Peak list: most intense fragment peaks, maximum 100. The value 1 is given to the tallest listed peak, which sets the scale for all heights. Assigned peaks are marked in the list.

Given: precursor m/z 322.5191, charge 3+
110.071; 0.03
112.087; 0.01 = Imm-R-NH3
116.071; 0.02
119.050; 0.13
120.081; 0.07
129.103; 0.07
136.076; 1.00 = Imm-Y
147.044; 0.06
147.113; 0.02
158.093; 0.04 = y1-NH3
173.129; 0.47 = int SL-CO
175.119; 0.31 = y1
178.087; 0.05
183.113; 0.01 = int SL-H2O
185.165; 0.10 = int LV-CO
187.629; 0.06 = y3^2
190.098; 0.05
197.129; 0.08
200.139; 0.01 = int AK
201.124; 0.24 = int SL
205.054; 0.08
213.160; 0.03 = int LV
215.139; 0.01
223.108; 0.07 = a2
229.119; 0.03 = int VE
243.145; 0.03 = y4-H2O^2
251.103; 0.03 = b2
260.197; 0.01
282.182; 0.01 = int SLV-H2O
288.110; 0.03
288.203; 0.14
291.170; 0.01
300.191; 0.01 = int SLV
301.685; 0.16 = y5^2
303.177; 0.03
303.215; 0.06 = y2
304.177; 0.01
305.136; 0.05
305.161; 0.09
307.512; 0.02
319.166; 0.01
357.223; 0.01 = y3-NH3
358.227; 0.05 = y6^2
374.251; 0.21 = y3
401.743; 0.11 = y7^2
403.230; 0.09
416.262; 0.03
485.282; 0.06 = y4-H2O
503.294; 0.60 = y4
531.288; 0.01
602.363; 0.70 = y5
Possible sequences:
#1 YSLVEAKR - high, 99%
Modifications: none; Elemental formula: C43H72N12O13; Monoisotopic mass: 964.5342 Da; Error: +1.3 ppm; Matched intensity: 79%; Protein match: Desmoplakin (DSP, P15924); Residues: 2029-2036; Protein's organism: Homo sapiens; Neutral mass: 964.535 Da

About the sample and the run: The biological material was derived from Homo sapiens. The sample: material: saliva; clinical group: healthy. The peptides come from proteins digested with trypsin. The fragmentation method was HCD.